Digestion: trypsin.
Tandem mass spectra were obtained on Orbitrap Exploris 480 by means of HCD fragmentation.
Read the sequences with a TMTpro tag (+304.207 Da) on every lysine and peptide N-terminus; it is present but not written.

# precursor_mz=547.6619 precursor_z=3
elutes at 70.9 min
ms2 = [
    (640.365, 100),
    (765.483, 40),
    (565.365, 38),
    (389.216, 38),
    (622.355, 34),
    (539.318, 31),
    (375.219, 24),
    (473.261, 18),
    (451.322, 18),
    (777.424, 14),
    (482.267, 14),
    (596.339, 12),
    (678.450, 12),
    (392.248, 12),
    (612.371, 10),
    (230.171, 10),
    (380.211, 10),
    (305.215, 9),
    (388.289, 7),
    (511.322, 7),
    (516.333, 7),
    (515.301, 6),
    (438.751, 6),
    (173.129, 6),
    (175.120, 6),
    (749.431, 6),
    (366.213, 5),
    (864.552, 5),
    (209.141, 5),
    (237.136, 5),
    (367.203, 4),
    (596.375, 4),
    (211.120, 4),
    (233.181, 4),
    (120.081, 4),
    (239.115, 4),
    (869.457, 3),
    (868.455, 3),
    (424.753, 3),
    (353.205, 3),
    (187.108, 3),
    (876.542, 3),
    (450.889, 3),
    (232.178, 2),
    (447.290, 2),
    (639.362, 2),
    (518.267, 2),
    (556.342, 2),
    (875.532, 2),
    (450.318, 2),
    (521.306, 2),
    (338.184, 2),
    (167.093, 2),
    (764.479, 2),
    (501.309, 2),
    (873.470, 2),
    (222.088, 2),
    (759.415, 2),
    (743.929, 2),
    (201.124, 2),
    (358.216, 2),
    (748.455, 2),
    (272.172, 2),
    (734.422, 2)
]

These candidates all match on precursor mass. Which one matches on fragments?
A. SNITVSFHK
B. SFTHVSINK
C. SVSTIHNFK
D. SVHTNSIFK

B, that is, SFTHVSINK.

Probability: 0.99
Annotation:
120.081 → immonium F
173.129 → SI-CO internal
187.108 → VS internal
201.124 → SI internal
209.141 → HV-CO internal
211.120 → TH-CO internal
237.136 → HV internal
239.115 → TH internal
305.215 → whole tag
338.184 → THV internal
380.211 → b4-H2O^2
389.216 → b4^2
392.248 → b1
438.751 → b5^2
451.322 → y1
473.261 → b6-H2O^2
482.267 → b6^2
501.309 → y6^2
511.322 → a2
521.306 → b2-H2O
539.318 → b2
565.365 → y2
612.371 → a3
622.355 → b3-H2O
640.365 → b3
678.450 → y3
748.455 → y4-NH3
749.431 → a4
759.415 → b4-H2O
765.483 → y4
777.424 → b4
864.552 → y5